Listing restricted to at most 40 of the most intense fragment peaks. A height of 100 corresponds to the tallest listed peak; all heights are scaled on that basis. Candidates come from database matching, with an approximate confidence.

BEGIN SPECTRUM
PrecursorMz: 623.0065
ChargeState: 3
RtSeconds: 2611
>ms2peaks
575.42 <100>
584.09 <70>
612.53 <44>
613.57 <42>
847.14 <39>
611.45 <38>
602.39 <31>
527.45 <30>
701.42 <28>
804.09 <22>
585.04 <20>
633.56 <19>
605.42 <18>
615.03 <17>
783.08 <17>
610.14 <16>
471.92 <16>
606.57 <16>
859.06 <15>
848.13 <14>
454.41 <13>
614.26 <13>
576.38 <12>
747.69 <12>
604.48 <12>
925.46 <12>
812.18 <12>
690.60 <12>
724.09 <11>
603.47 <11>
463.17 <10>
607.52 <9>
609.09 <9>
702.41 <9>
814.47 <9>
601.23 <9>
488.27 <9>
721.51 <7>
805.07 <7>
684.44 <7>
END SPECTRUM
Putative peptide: ALVKDDPSVQIVNNAQR
P(correct): 99%
Mods: none | Formula: C79H135N25O27 | Calculated monoisotopic mass: 1865.9959 Da | Mass error: +0.9 ppm | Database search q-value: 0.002 | Observed mass: 1865.998 Da | Specificity: one end was not made by the enzyme
Matched peaks: y8(2+) at 471.92, y4 at 488.27, b5 or b10(2+) at 527.45, b11(2+) at 584.09, y5 at 602.39, y5 13C at 603.47, b12(2+) at 633.56, y6-NH3 at 684.44, b13(2+) at 690.60, y6 at 701.42, y6 13C at 702.41, b7-H2O at 721.51, b14(2+) at 747.69, b15(2+) at 783.08, y7 at 814.47, b16(2+) at 847.14

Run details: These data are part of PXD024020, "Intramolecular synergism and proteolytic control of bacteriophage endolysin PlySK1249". The study covers Streptococcus agalactiae FSL S3-026 and Streptococcus dysgalactiae subsp. equisimilis SK1249. Protease for the digest: trypsin. The fragment scans are low resolution (about ±0.5 m/z).